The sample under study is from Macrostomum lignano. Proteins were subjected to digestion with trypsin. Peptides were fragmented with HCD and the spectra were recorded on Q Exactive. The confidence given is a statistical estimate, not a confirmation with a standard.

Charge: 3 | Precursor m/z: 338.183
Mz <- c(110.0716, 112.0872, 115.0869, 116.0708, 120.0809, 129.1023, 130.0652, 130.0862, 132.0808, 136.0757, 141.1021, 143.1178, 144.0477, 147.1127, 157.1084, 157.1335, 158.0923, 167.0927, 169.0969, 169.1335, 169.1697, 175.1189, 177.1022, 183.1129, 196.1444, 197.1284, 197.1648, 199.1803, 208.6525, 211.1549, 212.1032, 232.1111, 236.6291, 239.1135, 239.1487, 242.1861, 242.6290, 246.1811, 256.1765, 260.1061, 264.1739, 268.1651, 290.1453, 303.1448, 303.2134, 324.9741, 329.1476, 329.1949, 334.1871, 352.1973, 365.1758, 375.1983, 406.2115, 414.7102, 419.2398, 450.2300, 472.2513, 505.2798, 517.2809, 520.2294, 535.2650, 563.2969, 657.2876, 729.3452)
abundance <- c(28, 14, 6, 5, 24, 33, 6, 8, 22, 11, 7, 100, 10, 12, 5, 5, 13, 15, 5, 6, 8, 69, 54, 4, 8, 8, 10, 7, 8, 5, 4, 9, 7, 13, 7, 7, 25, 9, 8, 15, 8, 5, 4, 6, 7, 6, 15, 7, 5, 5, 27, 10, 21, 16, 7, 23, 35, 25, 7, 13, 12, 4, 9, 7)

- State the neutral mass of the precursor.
  1011.527 Da, calculated as (m/z − 1.00728) × 3.

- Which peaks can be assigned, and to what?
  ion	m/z
H immonium	110.0716
R-NH3 immonium	112.0872
y1-H2O	157.1084
a2	157.1335
y1-NH3	158.0923
y1	175.1189
y2-H2O	256.1765
y5 2+	365.1758
y6 2+	414.7102
y7 2+	450.2300
y4	535.2650
y5	729.3452

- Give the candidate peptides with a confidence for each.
  IAVH(+57.02)C(+57.02)TVR (confidence 90%)

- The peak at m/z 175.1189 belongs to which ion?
  At m/z 175.1189 the ion is y1, which denotes the last residue (R), charge 1+.